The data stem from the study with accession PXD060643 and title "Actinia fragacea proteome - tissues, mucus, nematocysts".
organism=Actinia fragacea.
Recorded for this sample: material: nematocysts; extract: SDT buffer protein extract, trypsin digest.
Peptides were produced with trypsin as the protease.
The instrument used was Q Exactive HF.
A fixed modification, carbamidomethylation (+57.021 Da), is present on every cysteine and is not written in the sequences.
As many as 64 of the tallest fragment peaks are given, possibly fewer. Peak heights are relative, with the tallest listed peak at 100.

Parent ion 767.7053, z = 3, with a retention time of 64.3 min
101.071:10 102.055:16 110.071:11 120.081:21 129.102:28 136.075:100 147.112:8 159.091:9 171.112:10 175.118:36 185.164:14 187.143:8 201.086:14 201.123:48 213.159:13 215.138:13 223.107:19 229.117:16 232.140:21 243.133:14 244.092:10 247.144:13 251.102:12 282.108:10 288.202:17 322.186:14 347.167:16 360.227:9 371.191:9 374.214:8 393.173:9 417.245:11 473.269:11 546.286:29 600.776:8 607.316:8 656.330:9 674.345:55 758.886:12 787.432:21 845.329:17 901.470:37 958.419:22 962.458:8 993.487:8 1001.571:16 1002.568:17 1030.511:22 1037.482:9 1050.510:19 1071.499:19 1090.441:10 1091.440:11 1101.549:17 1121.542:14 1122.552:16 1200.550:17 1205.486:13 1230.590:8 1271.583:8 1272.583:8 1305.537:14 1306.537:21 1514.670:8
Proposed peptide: YSDAEAHALLEAENLQEEIR, probability 0.99
Formula: C98H153N27O37; Error: +0.9 ppm; Intensity explained: 55%; Bond coverage: 12 of 19; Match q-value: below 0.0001; Order taken from the database: Y1-S2, D3-L9
Peak assignments: 101.071 is Imm-Q | 102.055 is Imm-E | 110.071 is Imm-H | 136.075 is Imm-Y | 175.118 is y(1) | 201.086 is internal AE | 215.138 is internal LE-CO | 223.107 is a(2) | 243.133 is internal LE | 244.092 is internal EN | 251.102 is b(2) | 288.202 is y(2) | 322.186 is internal HAL | 371.191 is internal LQE | 417.245 is y(3) | 546.286 is y(4) | 600.776 is b(11)++ | 656.330 is y(5)-H2O | 674.345 is y(5) | 787.432 is y(6) | 901.470 is y(7) | 958.419 is b(9) | 1030.511 is y(8) | 1071.499 is b(10) | 1101.549 is y(9) | 1200.550 is b(11) | 1230.590 is y(10) | 1271.583 is b(12) | 1272.583 is b(12) isotope | 1514.670 is b(14)